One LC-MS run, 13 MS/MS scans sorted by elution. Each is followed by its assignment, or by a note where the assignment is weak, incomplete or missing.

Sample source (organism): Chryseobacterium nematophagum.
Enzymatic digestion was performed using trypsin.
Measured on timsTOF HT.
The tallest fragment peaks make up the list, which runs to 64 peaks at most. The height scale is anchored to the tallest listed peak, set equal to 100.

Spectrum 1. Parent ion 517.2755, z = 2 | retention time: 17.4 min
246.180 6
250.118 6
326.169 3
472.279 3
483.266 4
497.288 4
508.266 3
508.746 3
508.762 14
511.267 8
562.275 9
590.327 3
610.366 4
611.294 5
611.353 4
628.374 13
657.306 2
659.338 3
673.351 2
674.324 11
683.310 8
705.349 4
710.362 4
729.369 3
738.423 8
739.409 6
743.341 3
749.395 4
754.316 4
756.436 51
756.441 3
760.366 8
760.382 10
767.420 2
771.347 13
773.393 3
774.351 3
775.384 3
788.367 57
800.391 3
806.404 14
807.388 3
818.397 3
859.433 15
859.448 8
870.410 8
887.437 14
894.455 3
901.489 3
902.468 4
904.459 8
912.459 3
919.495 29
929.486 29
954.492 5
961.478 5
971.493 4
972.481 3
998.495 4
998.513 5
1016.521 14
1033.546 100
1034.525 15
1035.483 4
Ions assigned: y2 +VK 246.18, y4 +PE 472.28, y5 +R 628.37, y6 +Q 756.44, y7 +Y 919.50, b4 562.28, b5 +P 659.34, b6 +E 788.37, b7 +V 887.44, y5-18 610.37, y5-17 611.35, y6-18 738.42, y6-17 739.41, y7-18 901.49, y7-17 902.47, b6-17 771.35, b7-17 870.41, a2 250.12, parent-18^2+ 508.27, parent-17^2+ 508.76, parent 1033.55, int PEV 326.17
Call: NYQRPEVK [0.99]

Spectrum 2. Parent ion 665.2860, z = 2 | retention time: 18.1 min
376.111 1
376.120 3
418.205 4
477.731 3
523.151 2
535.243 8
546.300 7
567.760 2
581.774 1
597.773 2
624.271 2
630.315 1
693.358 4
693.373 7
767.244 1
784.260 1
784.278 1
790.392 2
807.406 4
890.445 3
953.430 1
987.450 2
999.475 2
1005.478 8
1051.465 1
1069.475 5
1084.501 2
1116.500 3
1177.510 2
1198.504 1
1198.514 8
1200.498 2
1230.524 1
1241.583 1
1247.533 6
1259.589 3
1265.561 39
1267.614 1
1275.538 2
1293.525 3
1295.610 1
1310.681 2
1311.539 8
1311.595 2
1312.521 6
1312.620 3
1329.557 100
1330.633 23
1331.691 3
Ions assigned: y3 +NER 418.21, y4 +K 546.30, y5 +F 693.37, y6 +N 807.41, y7^2+ +M[+15.9949] 477.73, y8 +D 1069.48, y8^2+ 535.24, y9 +E 1198.51, b3 +MED 376.12, b4 +M[+15.9949] 523.15, b6 +NF 784.26, y6-17 790.39, y7-64 890.45, y8-64 1005.48, y8-18 1051.47, b6-17 767.24, parent 1329.56
Call: MEDM[+15.9949]NFKNER [0.99]

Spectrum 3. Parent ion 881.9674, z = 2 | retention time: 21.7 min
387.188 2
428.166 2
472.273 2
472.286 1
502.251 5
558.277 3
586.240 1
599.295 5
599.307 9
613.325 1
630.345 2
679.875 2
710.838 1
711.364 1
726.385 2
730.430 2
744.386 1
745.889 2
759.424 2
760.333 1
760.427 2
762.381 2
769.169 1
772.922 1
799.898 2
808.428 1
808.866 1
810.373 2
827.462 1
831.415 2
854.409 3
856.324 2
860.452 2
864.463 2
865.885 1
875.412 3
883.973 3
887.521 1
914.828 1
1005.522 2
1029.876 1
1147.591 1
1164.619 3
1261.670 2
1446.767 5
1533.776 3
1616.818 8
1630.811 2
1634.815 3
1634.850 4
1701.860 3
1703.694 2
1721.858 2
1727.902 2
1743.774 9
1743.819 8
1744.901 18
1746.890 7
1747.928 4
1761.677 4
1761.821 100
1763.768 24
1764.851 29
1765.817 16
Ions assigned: y4 502.25, y5 +P 599.31, y6 +Y 762.38, y12 1446.77, y13 +S 1533.78, y14 +T 1634.82, b7 759.42, b8 +K 887.52, b10 +NY 1164.62, b11 +P 1261.67, b12^2+ +P 679.88, b13^2+ +E 744.39, b14 +E 1616.82, y3-18 387.19, b10-17 1147.59, b14-18^2+ 799.90
Call: KTSVETIKNYPPEEK [0.90]

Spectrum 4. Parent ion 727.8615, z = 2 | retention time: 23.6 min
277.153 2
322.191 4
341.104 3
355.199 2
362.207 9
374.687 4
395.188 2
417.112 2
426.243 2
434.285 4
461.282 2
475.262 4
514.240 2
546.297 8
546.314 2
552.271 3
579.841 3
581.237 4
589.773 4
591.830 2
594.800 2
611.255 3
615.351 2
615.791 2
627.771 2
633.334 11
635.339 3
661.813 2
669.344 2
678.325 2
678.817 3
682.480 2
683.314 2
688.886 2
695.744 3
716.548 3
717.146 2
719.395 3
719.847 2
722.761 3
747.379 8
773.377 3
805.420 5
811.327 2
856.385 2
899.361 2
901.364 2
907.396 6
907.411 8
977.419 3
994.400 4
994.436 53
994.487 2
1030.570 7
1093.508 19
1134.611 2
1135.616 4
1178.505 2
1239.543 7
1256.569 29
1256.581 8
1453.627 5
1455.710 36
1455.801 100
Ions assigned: y4 475.26, y5 +A 546.30, y6 +S 633.33, y7 +N 747.38, y8 +C[+57.0215] 907.41, y9 +S 994.44, y10 +V 1093.51, y11 +Y 1256.57, y12^2+ +V 678.33, b3 +VVY 362.21, b4 +V 461.28, y9-17 977.42, y11-17 1239.54
Call: VVYVSC[+57.0215]NSATQAR [0.99]

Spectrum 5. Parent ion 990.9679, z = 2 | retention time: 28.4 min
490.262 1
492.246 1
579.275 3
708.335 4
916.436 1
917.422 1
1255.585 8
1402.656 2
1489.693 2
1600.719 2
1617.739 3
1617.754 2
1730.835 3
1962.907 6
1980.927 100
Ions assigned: y5 490.26, y9 916.44, y12 +PNQ 1255.59, y13 +F 1402.66, y14 +S 1489.69, y15 +Q 1617.74, y16 +I 1730.84, b4 492.25, b5 +S 579.28, y15-17 1600.72, b6-18 708.34, parent 1980.93
Call: SYIQSFPNQGHTMNASAK [0.90]

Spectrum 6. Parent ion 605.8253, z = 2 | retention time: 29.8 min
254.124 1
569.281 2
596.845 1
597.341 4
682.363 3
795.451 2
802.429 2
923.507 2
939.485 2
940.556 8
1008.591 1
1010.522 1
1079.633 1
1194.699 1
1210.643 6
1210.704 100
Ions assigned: y7 802.43, y8 +H 939.49, y9 +A 1010.52, parent 1210.64
Call: SLAHDIGQELK [0.90]

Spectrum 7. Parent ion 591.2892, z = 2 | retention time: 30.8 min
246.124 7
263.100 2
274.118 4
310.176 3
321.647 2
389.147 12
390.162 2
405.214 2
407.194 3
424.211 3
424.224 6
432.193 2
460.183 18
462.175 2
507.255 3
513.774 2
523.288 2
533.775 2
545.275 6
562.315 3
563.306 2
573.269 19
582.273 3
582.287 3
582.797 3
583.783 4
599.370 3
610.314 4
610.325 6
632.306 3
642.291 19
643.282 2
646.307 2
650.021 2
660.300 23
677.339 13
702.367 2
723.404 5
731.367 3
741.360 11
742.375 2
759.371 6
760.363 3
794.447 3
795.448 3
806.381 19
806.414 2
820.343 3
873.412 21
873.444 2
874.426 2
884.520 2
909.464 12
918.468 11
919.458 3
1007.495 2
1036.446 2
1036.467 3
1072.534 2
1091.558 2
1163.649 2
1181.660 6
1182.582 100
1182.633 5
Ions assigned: y4 562.32, y5 +D 677.34, y6 +E 806.38, y7 +L 919.46, y8^2+ +F 533.78, b2 +DF 263.10, parent-18^2+ 582.27
Call: DFLEDQMKR [0.90]

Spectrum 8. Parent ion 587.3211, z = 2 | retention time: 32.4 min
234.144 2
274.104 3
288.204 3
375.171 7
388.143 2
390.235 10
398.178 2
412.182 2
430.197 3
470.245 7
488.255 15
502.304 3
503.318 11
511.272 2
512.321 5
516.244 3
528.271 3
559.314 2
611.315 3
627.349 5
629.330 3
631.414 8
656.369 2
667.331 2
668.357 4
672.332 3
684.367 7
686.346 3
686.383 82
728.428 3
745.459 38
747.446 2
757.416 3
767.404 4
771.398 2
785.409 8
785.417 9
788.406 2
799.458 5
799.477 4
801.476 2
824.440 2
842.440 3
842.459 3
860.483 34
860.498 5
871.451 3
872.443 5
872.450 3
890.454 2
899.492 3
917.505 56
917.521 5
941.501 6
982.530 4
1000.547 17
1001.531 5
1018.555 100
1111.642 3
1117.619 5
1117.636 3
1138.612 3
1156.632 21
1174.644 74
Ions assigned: y2 +LR 288.20, y4 +VD 502.30, y6 +PS 686.38, y7 +I 799.46, b3 +MDK 375.17, b4 +I 488.26, b6 +PS 672.33, b7 +V 771.40, b4-18 470.25
Call: MDKIPSVDLR [0.99]

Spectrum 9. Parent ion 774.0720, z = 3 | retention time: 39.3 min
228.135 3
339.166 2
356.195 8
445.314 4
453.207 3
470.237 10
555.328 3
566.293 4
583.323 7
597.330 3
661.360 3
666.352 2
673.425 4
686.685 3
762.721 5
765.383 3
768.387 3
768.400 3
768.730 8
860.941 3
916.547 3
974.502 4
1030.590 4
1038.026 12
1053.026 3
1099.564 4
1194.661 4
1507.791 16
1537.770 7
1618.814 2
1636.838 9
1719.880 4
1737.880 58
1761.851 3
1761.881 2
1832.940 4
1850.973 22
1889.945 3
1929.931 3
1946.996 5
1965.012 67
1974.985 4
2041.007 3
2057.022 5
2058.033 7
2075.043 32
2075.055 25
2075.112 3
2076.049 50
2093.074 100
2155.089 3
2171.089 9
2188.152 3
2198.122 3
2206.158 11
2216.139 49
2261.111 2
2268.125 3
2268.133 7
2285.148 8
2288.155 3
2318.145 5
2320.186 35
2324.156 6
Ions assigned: y4 445.31, y6 +LD 673.43, y8 +KD 916.55, y9 +N 1030.59, y10^2+ +Y 597.33, y11^2+ +Q 661.36, y12 +W 1507.79, y13 +E 1636.84, y14 +T 1737.88, y15 +I 1850.97, y16 +N 1965.01, y17 +Q 2093.07, y18 +L 2206.16, b2 +NL 228.14, b3 +Q 356.20, b4 +N 470.24, b5 +I 583.32, y13-18 1618.81, y14-18 1719.88, y14-17^2+ 860.94, y16-18 1947.00, y16-17^2+ 974.50, y17-18 2075.06, y17-17 2076.05, y17-18^2+ 1038.03, y18-18 2188.15, b3-17 339.17, b4-17 453.21, b5-17 566.29, b6-18 666.35, a5 555.33, parent-17^3+ 768.40, parent 2320.19, parent-17^3+ M+1 768.73
Call: NLQNITEWQYNKDLDKIGK [0.99]

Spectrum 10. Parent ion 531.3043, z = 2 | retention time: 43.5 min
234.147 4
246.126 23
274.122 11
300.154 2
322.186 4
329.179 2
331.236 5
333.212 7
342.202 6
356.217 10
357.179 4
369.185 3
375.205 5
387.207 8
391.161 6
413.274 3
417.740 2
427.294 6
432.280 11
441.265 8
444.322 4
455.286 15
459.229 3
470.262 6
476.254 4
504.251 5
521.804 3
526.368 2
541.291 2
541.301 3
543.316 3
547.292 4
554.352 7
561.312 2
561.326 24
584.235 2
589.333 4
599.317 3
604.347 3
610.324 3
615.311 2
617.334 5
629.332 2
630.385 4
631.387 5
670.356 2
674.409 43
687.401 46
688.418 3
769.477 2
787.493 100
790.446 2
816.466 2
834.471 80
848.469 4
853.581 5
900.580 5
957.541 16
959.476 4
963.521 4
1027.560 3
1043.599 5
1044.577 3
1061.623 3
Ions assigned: y3 +LAK 331.24, y4 +L 444.32, y6 +GE 630.39, y7 +G 687.40, y8 +F 834.47, y8^2+ 417.74, b3 +NLF 375.21, y4-17 427.29, y8-18 816.47, int GEL 300.15, int ELL 356.22, int GGEL 357.18, int FGGE 391.16
Call: NLFGGELLAK [0.99]
Likely co-fragmented peptide: C[+57.0215]ILLEVVSK [z=2] - y2 234.15, b2 274.12, y3 333.21, b3 387.21, y5 561.33, b5 629.33, y6 674.41, y7 787.49, y8 900.58

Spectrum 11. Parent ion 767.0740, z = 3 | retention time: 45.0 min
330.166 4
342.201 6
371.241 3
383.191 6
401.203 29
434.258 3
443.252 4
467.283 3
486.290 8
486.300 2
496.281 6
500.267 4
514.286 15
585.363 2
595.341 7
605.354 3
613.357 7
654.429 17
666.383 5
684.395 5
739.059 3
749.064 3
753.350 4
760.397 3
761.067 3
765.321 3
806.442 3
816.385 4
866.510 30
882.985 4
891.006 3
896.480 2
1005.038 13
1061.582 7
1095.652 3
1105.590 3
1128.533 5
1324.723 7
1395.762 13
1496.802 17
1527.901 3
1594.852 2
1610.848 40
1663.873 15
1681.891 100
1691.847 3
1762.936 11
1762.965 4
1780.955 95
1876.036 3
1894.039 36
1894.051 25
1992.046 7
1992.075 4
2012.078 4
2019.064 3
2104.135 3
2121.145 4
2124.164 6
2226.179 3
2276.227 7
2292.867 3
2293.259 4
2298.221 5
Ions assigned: y3 +VPR 371.24, y6 +GLI 654.43, b4 401.20, b5 +I 514.29, y21-18^2+ 1105.59, b4-18 383.19, b5-18 496.28, a5 486.29, parent-18^3+ 761.07
Call: ATLDIMPKNTDGSTAEGLIVPR [0.60]

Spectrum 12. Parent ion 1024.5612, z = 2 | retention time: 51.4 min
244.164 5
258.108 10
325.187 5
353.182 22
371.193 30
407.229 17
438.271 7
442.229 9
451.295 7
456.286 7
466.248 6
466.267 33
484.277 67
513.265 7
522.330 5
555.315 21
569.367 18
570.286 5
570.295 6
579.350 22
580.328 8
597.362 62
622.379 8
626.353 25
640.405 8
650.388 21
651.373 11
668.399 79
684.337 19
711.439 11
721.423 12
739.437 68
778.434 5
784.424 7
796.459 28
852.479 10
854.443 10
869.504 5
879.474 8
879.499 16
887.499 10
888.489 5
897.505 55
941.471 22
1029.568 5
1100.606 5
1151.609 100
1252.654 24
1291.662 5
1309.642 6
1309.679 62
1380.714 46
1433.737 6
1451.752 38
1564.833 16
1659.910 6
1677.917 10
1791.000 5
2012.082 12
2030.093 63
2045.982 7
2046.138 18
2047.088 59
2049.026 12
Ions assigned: y2 +PK 244.16, y3 +Y 407.23, y4 +Y 570.30, y5 +N 684.34, y7 +GI 854.44, y8 +S 941.47, y10 +PI 1151.61, y11 +T 1252.65, y12 +G 1309.68, y13 +A 1380.71, y14 +A 1451.75, y15 +L 1564.83, y16 +L 1677.92, y17 +I 1791.00, b2 +EQ 258.11, b3 +I 371.19, b4 +L 484.28, b5 +L 597.36, b6 +A 668.40, b7 +A 739.44, b8 +G 796.46, b9 +T 897.51, y12-18 1291.66, y14-18 1433.74, y16-18 1659.91, y17-17^2+ 887.50, b3-18 353.18, b4-18 466.27, b5-18 579.35, b5-17 580.33, b6-18 650.39, b6-17 651.37, b7-18 721.42, b9-18 879.50, a5 569.37, a6 640.41, a7 711.44, a9 869.50
Call: EQILLAAGTPISGINYYPK [0.99]

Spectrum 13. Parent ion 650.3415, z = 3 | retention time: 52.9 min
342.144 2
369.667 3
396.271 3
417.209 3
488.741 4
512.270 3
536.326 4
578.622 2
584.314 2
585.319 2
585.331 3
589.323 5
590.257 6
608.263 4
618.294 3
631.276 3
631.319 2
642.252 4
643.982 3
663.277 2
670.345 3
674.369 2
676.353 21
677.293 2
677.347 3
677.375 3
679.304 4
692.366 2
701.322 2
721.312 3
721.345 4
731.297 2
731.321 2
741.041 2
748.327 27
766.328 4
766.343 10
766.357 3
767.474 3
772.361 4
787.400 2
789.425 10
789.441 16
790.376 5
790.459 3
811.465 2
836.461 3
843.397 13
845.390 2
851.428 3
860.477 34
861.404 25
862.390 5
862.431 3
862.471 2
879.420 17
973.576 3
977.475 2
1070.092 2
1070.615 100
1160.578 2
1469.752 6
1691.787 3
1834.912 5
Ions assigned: y5 589.32, y6 +S 676.35, y7 +L 789.44, y8 +A 860.48, y10 +PI 1070.62, b6 608.26, b7 +A 679.30, b8 +S 766.34, b9 +I 879.42, b12 +PIA 1160.58, b6-18 590.26, b8-18 748.33, b9-18 861.40, b9-17 862.39, a9 851.43
Call: YGNTTAASIPIALSEAIEK [0.90]